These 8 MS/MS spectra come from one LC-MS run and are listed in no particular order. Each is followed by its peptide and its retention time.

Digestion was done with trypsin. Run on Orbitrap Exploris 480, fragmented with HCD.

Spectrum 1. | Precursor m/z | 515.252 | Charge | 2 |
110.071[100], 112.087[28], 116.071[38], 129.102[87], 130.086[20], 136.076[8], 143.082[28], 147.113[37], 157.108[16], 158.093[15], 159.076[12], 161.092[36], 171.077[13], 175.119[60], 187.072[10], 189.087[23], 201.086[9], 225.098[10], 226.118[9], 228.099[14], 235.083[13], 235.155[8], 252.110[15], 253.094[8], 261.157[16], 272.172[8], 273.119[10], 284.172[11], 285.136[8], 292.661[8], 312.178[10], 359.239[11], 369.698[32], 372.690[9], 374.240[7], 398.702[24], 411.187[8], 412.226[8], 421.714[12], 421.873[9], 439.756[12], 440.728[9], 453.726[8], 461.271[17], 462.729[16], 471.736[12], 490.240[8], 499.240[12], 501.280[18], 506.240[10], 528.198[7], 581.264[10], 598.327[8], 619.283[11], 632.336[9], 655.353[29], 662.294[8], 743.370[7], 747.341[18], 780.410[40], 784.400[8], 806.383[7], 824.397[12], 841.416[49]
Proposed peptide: STGEGHSLNK
P(correct): 0.99
What each peak is: y1 147.113; y2 261.157; y3 374.240; y4 461.271; y5 598.327; y6 655.353; y7 784.400; y8 841.416; y9^2+ 471.736; b2 189.087; y1-H2O 129.102; y1-NH3 130.086; y8-NH3 824.397; y9-H2O^2+ 462.729; b2-H2O 171.077; b3-H2O 228.099; a2 161.092; imm. H 110.071
Recorded at 26.7 min

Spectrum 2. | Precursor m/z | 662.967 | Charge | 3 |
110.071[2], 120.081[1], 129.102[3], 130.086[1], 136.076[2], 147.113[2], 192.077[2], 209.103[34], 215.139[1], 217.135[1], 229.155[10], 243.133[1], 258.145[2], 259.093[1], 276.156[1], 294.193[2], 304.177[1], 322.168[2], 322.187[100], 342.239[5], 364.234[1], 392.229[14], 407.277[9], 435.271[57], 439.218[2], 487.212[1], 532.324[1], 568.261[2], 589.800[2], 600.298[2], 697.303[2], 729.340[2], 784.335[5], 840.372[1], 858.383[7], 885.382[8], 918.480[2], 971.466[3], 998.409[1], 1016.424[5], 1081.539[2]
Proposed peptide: NKDELEELMTSEEYEK
P(correct): 0.99
What each peak is: y1 147.113; y2 276.156; y3 439.218; y4 568.261; y5 697.303; y6 784.335; y7 885.382; y8 1016.424; b4 487.212; b5 600.298; b6 729.340; b7 858.383; b8 971.466; y1-H2O 129.102; y1-NH3 130.086; y2-H2O 258.145; y8-H2O 998.409; b7-H2O 840.372; imm. Y 136.076
Recorded at 58.4 min

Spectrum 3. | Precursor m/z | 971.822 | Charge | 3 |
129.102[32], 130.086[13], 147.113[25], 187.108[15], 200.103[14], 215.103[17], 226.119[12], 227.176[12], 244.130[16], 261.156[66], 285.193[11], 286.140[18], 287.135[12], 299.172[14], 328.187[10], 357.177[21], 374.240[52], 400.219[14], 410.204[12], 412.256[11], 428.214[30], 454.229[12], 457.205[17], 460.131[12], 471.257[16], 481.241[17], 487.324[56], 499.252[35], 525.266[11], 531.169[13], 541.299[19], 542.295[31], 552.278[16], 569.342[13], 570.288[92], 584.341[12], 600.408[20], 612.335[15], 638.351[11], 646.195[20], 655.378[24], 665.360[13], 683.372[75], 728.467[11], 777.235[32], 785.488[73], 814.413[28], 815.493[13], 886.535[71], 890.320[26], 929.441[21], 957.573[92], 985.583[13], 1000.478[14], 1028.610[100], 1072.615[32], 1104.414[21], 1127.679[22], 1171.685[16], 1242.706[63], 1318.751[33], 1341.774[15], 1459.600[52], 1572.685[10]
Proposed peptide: AAGLDAAIMDANDDDLVDVAATGQILLNK
P(correct): 0.99
What each peak is: y1 147.113; y2 261.156; y3 374.240; y4 487.324; y5 600.408; y6 728.467; y7 785.488; y8 886.535; y9 957.573; y10 1028.610; y11 1127.679; y12 1242.706; y13 1341.774; b3 200.103; b5 428.214; b6 499.252; b7 570.288; b8 683.372; b9 814.413; b10 929.441; b11 1000.478; b15 1459.600; b16 1572.685; y1-H2O 129.102; y1-NH3 130.086; y2-NH3 244.130; b5-H2O 410.204; b6-H2O 481.241; b7-H2O 552.278; b8-H2O 665.360; a5 400.219; a6 471.257; a7 542.295; a8 655.378; internal-VD-CO 187.108; internal-VD 215.103; internal-IL 227.176; internal-GLD 286.140; internal-TGQ 287.135; internal-GQI 299.172; internal-DLV 328.187; internal-AGLD 357.177; internal-GQIL 412.256; internal-NDDD 460.131
Recorded at 74.9 min

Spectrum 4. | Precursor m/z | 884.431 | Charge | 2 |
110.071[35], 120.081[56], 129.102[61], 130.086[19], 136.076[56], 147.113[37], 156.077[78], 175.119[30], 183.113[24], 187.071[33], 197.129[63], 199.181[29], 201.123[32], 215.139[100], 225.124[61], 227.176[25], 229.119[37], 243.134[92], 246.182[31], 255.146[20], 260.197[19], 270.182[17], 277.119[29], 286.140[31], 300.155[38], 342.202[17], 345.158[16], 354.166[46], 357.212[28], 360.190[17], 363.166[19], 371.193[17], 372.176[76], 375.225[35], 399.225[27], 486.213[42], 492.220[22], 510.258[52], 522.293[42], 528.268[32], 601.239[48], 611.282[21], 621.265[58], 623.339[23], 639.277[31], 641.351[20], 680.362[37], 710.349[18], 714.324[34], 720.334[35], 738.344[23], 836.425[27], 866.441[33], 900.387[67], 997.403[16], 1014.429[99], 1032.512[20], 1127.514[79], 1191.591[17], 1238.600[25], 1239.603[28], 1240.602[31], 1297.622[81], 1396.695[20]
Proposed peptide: ELEVGLLNGEIDC(cam)AVH
P(correct): 0.99
What each peak is: y1 156.077; y2 255.146; y4 486.213; y5 601.239; y6 714.324; y8 900.387; y9 1014.429; y10 1127.514; y11 1240.602; y12 1297.622; y13 1396.695; b2 243.134; b3 372.176; b5 528.268; b6 641.351; y9-NH3 997.403; b2-H2O 225.124; b3-H2O 354.166; b5-H2O 510.258; b6-H2O 623.339; a2 215.139; internal-GE 187.071; internal-LL-CO 199.181; internal-EV-CO 201.123; internal-LL 227.176; internal-EV 229.119; internal-VGL 270.182; internal-EVG 286.140; internal-GEI 300.155; internal-LEV 342.202; internal-LEVG 399.225; imm. H 110.071
Recorded at 67.8 min

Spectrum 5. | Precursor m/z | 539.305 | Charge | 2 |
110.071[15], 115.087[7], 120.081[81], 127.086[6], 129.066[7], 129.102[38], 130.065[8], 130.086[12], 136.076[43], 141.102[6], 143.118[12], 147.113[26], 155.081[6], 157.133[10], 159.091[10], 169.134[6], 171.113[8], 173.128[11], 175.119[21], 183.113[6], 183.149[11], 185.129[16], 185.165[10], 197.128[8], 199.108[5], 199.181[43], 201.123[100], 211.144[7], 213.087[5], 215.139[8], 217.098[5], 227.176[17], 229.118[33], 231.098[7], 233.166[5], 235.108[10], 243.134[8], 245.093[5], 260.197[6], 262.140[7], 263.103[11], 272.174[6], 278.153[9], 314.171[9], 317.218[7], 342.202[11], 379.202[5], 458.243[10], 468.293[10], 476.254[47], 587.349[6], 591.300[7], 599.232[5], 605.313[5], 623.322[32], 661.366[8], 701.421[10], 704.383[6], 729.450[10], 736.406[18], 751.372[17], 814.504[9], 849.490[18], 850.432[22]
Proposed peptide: DILLFPTMK
P(correct): 0.99
What each peak is: y1 147.113; y2 278.153; y3 379.202; y4 476.254; y5 623.322; y6 736.406; y7 849.490; b2 229.118; b3 342.202; y1-H2O 129.102; y1-NH3 130.086; y4-H2O 458.243; y5-H2O 605.313; a2 201.123; internal-PT-CO 171.113; internal-PT 199.108; internal-IL-CO 199.181; internal-IL 227.176; imm. F 120.081
Recorded at 71.4 min

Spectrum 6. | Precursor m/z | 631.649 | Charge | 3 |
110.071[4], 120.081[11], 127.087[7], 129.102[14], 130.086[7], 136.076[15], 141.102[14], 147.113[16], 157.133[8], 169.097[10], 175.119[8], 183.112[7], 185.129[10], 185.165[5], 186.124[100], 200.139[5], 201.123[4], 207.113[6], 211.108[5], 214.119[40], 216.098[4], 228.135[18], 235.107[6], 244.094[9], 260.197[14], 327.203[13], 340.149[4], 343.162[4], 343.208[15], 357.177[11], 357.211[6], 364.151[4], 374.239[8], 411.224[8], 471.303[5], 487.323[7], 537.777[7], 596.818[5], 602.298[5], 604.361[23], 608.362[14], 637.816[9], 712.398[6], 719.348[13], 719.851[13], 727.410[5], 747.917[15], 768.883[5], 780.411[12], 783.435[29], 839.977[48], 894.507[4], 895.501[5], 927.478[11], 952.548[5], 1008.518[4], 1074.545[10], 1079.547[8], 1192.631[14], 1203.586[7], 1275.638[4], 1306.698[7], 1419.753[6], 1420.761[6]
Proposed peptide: INEVYAEFFGDHKPAR
P(correct): 0.99
What each peak is: y1 175.119; y3 343.208; y4 471.303; y5 608.362; y7 780.411; y8 927.478; y9 1074.545; y9^2+ 537.777; y10 1203.586; y10^2+ 602.298; y11^2+ 637.816; y12^2+ 719.348; y13^2+ 768.883; b2 228.135; b3 357.177; b2-NH3 211.108; b3-NH3 340.149; a2 200.139; internal-NEV 343.162; internal-YAE 364.151; imm. H 110.071; imm. F 120.081; imm. Y 136.076; y12^2+ isotope 719.851
Recorded at 57.8 min

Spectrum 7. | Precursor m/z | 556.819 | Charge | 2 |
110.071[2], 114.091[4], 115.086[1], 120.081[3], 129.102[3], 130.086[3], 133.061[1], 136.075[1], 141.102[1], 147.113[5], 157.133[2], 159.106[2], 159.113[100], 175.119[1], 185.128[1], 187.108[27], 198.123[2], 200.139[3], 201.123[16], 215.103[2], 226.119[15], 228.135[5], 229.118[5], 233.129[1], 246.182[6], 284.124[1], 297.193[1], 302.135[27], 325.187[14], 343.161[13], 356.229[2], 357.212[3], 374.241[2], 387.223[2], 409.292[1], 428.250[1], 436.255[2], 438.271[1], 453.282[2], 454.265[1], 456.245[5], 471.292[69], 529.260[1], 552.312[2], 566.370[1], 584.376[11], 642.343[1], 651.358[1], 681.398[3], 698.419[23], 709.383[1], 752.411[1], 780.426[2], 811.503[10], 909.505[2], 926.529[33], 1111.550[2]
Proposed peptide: SVDINLPQVK
P(correct): 0.99
What each peak is: y1 147.113; y2 246.182; y3 374.241; y4 471.292; y5 584.376; y6 698.419; y7 811.503; y8 926.529; b2 187.108; b3 302.135; b5 529.260; b6 642.343; y1-H2O 129.102; y1-NH3 130.086; y3-H2O 356.229; y3-NH3 357.212; y4-H2O 453.282; y4-NH3 454.265; y6-NH3 681.398; y8-NH3 909.505; b3-H2O 284.124; a2 159.113; internal-PQ-CO 198.123; internal-IN-CO 200.139; internal-DI-CO 201.123; internal-VD 215.103; internal-PQ 226.119; internal-IN 228.135; internal-DI 229.118; internal-NLP 325.187; internal-DIN 343.161; internal-INLP 438.271; internal-DINL 456.245
Recorded at 57.7 min

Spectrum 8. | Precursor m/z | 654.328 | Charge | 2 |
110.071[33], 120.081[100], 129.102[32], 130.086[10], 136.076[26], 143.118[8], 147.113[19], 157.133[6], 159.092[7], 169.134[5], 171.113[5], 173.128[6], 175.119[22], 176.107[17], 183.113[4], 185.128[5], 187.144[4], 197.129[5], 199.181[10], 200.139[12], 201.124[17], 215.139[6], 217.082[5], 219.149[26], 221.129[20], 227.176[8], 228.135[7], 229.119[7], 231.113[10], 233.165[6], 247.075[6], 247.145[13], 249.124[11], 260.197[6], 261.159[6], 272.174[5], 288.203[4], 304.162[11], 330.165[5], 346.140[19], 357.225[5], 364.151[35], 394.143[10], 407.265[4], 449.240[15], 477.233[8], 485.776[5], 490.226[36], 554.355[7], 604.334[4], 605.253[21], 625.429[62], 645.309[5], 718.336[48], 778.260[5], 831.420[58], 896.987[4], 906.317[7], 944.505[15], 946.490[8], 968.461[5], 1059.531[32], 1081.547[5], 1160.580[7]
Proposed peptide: FTDIIIDGEER
P(correct): 0.99
What each peak is: y1 175.119; y2 304.162; y4 490.226; y5 605.253; y6 718.336; y7 831.420; y8 944.505; y9 1059.531; y10 1160.580; b2 249.124; b3 364.151; b4 477.233; b2-H2O 231.113; b3-H2O 346.140; a2 221.129; a4 449.240; internal-II-CO 199.181; internal-DI-CO 201.124; internal-TD 217.082; internal-II 227.176; internal-DI 229.119; internal-TDI 330.165; imm. F 120.081
Recorded at 58.2 min